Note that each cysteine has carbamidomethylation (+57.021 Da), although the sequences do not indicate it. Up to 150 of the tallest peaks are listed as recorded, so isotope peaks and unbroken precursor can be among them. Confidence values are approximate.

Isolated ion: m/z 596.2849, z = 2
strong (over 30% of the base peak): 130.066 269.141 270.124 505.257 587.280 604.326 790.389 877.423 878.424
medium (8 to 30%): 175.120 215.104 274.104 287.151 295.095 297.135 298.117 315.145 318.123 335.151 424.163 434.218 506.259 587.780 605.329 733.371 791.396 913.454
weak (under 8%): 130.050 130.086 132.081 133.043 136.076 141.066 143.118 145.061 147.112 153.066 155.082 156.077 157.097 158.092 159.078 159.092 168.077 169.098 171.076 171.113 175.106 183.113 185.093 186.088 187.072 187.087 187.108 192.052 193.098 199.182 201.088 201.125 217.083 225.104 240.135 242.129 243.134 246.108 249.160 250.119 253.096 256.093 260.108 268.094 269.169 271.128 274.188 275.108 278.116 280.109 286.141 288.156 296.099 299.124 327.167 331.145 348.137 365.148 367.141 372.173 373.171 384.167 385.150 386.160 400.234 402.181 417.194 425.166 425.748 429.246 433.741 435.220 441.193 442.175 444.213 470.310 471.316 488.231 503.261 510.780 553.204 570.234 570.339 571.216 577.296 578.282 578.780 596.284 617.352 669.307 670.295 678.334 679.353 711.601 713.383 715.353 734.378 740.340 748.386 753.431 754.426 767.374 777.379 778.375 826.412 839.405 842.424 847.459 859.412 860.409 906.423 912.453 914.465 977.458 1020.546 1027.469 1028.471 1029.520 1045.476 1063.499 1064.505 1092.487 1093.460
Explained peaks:
133.043 → imm. C(cam)
143.118 → int(VA-28)
145.061 → int(SG)
158.092 → y1-17
159.078 → int(GE-28)
159.092 → imm. W
171.113 → int(VA)
175.120 → y1
187.072 → int(GE)
256.093 → int(SGE-18)
260.108 → int(VC)
274.104 → int(SGE)
275.108 → int(SGE) M+1
286.141 → int(GEV)
287.151 → a2
288.156 → a2 M+1
297.135 → b2-18
298.117 → b2-17
315.145 → b2
318.123 → y2-17
331.145 → int(AVC)
335.151 → y2
373.171 → int(SGEV)
384.167 → b3-18
385.150 → b3-17
402.181 → b3
417.194 → y3-17
434.218 → y3
435.220 → y3 M+1
441.193 → b4-18
442.175 → b4-17
488.231 → y4-17
505.257 → y4
506.259 → y4 M+1
570.234 → b5-18
571.216 → b5-17
587.280 → parent-18^2+
587.780 → parent-18^2+ M+1
596.284 → parent^2+
604.326 → y5
605.329 → y5 M+1
669.307 → b6-18
715.353 → y6-18
733.371 → y6
734.378 → y6 M+1
740.340 → b7-18
790.389 → y7
791.396 → y7 M+1
839.405 → b8-18
859.412 → y8-18
860.409 → y8-18 M+1
877.423 → y8
878.424 → y8 M+1
1063.499 → y9
1064.505 → y9 M+1
Best match: QWSGEVAVCR
Confidence in the match: 0.99
Modifications: only the fixed ones | Theoretical neutral mass: 1190.5502 Da | Precursor mass error: +4.2 ppm | Cleavages seen: 9 of 9 | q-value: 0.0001 | From protein: Sushi, von Willebrand factor type A, EGF and pentraxin domain-containing protein 1 (Svep1, A2AVA0) | Position in protein: 3282-3291 | Taxon: Mus musculus

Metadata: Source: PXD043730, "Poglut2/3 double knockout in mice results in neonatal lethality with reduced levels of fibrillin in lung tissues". The sample is from Mus musculus. The sample was digested using trypsin. For these measurements the instrument was Q Exactive and fragmentation was done by HCD.